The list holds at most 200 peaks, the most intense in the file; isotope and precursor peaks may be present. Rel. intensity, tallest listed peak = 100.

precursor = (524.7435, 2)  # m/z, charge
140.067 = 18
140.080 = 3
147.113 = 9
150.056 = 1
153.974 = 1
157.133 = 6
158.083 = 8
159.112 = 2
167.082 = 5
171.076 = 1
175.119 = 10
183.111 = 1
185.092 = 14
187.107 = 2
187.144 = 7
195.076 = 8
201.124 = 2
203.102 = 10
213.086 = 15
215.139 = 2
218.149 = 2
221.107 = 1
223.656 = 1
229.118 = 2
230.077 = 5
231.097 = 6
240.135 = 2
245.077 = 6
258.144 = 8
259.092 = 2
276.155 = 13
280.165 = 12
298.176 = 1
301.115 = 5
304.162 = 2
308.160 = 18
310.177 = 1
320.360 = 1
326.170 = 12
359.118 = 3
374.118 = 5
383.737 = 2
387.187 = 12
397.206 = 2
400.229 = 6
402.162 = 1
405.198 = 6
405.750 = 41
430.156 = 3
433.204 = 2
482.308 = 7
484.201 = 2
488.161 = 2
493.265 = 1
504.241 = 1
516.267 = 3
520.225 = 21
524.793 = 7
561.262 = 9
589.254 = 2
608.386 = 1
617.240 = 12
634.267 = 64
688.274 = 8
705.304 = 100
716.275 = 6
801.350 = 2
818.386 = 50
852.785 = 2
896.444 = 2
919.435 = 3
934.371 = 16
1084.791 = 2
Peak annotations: 147.113 = y(1)+ +K; 276.155 = y(2)+ +E; 405.198 = y(3)+ +E; 520.225 = y(4)+ +D; 634.267 = y(5)+ +N; 705.304 = y(6)+ +A; 818.386 = y(7)+ +L; 919.435 = y(8)+ +T; 231.097 = b(2)+ +ET; 258.144 = y(2)-H2O+; 387.187 = y(3)-H2O+; 617.240 = y(5)-NH3+; 688.274 = y(6)-NH3+; 213.086 = b(2)-H2O+; 326.170 = b(3)-H2O+; 397.206 = b(4)-H2O+; 203.102 = a(2)+; 187.144 = int TL-CO; 215.139 = int TL; 230.077 = int ND; 245.077 = int DE; 259.092 = int EE; 301.115 = int AND; 359.118 = int NDE; 374.118 = int DEE; 430.156 = int ANDE; 488.161 = int NDEE
Likeliest peptide: ETLANDEEK (0.99)
PTMs: none; Chemical formula: C42H69N11O20; Calculated monoisotopic mass: 1047.4720 Da; Error: +0.4 ppm; Explained intensity: 62%; Precursor neutral mass: 1047.472 Da; Residues the ladder does not order: none

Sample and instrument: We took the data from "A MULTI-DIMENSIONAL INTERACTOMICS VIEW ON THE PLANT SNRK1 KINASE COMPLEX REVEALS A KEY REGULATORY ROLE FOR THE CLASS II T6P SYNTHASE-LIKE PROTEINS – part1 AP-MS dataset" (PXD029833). Sample source (organism): Arabidopsis thaliana. Proteins were digested with trypsin.